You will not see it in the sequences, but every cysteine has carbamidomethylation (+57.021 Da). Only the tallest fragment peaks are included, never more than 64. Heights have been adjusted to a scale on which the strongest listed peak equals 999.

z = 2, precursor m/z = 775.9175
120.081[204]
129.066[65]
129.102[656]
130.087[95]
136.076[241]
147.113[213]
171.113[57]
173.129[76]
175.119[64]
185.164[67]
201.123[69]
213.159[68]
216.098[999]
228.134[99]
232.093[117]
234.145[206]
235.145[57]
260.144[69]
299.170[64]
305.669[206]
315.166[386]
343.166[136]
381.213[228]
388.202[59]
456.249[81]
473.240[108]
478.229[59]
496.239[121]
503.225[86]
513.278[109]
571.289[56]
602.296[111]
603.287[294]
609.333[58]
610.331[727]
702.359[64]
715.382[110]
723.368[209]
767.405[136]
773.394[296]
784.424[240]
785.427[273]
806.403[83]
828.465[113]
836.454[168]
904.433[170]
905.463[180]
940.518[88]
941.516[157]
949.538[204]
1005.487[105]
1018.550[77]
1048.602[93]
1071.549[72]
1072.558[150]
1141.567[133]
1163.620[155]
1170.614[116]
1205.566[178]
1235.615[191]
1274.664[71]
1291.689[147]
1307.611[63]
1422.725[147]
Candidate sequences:
  KMQDVLINLDFSK (99%)
Modifications: none
Precursor error: +2.0 ppm
Intensity explained: 36%
Bonds covered: 12 of 12
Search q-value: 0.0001
From protein: Achaete scute target 1 (PSYICH_LOCUS4680, A0A9P0CJ58)
Residues: 355-367
Organism: Psylliodes chrysocephalus
Neutral mass: 1549.820 Da
Matched peaks: 147.113 = y1, 234.145 = y2, 381.213 = y3, 496.239 = y4, 609.333 = y5, 723.368 = y6, 836.454 = y7, 949.538 = y8, 1048.602 = y9, 1163.620 = y10, 1291.689 = y11, 1422.725 = y12, 260.144 = b2, 388.202 = b3, 503.225 = b4, 602.296 = b5, 715.382 = b6, 828.465 = b7, 1170.614 = b10, 129.102 = y1-H2O, 130.087 = y1-NH3, 478.229 = y4-H2O, 1274.664 = y11-NH3, 767.405 = precursor-NH3++, 120.081 = imm(F)
Probably mixed in: TNVYMGVPTIYYK, charge 2, m/z 774.89; its peaks: 216.098 = b2, 315.166 = b3, 473.240 = y3, 784.424 = y6, 940.518 = y8, 1071.549 = y9

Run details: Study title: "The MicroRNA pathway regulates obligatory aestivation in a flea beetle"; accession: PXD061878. The analysed material came from Psylliodes chrysocephalus. Conditions of this sample: material: whole body, adult females (pool of 4). Cleavage enzyme: trypsin. Mass spectrometer Q Exactive, fragmentation HCD.